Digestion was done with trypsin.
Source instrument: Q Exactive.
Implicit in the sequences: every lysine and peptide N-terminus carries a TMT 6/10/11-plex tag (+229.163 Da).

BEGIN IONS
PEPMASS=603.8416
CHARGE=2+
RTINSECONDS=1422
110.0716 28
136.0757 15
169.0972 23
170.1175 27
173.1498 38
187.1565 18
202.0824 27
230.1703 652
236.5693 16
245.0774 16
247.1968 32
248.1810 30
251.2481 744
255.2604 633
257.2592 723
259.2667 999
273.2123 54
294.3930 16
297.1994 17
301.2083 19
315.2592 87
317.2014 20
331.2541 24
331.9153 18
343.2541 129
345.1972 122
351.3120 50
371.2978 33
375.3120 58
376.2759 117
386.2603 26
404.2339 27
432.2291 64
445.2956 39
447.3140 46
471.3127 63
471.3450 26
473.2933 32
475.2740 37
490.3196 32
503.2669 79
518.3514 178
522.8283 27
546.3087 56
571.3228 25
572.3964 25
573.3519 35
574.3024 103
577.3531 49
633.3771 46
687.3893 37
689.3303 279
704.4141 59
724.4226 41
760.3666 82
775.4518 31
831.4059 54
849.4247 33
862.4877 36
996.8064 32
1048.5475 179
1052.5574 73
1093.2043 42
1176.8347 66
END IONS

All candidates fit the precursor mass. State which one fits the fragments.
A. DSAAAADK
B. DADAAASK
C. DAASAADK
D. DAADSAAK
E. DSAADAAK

E. Match counts for b and y ions: 10 for A, 4 for B, 6 for C, 8 for D and 14 for E.

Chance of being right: 99%
Peak identities: 230.1703 -> tag ion; 689.3303 -> b5; 518.3514 -> y3; 345.1972 -> b1; 376.2759 -> y1; 574.3024 -> b4; 760.3666 -> b6; 503.2669 -> b3; 432.2291 -> b2; 704.4141 -> y5; 546.3087 -> a4; 831.4059 -> b7; 447.3140 -> y2; 633.3771 -> y4; 687.3893 -> y5-NH3; 475.2740 -> a3; 862.4877 -> y7; 775.4518 -> y6; 404.2339 -> a2; 317.2014 -> a1